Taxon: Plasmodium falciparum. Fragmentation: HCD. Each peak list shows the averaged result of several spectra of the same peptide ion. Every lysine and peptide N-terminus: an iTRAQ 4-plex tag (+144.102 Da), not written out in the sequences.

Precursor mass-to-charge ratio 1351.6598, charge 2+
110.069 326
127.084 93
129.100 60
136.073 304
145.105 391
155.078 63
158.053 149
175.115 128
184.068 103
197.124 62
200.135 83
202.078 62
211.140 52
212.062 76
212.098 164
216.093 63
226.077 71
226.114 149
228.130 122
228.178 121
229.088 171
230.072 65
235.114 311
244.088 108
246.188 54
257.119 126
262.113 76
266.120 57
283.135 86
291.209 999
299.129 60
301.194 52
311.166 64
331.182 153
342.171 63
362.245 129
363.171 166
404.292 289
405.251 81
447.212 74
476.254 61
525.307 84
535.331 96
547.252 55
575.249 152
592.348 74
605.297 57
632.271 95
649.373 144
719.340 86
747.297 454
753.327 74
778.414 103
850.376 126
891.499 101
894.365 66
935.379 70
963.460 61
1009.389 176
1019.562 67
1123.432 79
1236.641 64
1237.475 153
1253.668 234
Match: WDEGDFDNNLVPHQLENMIK (confident, 99%)
PTMs: only the fixed ones; Explained intensity: 68%; Backbone bonds with an ion: 16 of 19; Taxon: Plasmodium falciparum
Fragment annotation:
Imm-H	110.069
cleaved tag	145.105
int VP	197.124
int NL-28	200.135
int DN-28	202.078
int EN-28	216.093
int EN-18	226.077
int NL	228.130
int NN	229.088
int DN	230.072
int PH	235.114
int EN	244.088
int HQ	266.120
y1	291.209
b1	331.182
int NNL	342.171
int PHQ	363.171
y2	404.292
int PHQL	476.254
y3	535.331
a3	547.252
b3	575.249
int PHQLE	605.297
b4	632.271
y4	649.373
int PHQLEN	719.340
b5	747.297
y5	778.414
y6	891.499
b6	894.365
b7	1009.389
y7	1019.562
b8	1123.432
y9-17	1236.641
b9	1237.475
y9	1253.668